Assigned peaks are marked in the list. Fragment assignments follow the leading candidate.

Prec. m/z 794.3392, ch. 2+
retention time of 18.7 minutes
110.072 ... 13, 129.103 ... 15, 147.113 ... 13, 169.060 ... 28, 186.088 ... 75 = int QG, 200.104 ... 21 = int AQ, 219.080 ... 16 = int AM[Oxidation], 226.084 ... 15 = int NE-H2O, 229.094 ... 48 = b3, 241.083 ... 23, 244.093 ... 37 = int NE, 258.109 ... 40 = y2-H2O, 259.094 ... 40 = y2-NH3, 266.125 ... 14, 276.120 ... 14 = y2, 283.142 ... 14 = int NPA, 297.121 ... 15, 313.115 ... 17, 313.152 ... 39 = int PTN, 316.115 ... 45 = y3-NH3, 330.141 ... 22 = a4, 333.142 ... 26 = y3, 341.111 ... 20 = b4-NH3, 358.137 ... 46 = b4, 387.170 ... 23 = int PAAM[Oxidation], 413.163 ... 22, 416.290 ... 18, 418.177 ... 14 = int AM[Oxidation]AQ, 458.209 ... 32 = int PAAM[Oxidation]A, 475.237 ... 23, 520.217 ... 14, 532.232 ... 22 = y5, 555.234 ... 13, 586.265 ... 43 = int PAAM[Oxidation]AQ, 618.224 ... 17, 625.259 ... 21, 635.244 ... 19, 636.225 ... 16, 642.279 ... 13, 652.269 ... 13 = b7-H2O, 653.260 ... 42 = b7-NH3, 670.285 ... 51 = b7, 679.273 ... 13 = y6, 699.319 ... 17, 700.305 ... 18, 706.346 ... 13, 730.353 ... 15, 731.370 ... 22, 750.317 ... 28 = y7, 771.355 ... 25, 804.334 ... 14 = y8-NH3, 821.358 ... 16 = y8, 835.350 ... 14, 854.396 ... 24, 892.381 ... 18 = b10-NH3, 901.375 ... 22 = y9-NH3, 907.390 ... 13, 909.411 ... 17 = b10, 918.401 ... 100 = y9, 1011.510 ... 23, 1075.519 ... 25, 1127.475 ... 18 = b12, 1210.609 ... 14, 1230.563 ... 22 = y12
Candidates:
* GGNEPTNPAAM[Oxidation]AQGQE	99%
PTMs: oxidation on M11
Error: +0.5 ppm
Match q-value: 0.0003
Source protein: T-complex protein 1 subunit gamma (CCT3, P48605)
Taxon: Drosophila melanogaster
Precursor neutral mass: 1586.664 Da
Residues whose order the peaks leave open: G1-N3, P5-N7, Q15-E16

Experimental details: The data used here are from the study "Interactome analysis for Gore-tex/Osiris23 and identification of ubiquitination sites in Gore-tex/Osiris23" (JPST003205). Biological source: Drosophila melanogaster. Sample conditions: strain: Schneider 2 (S2) cells; material: cultured cells; medium: Sf-900II serum-free medium. Proteins were subjected to digestion with trypsin.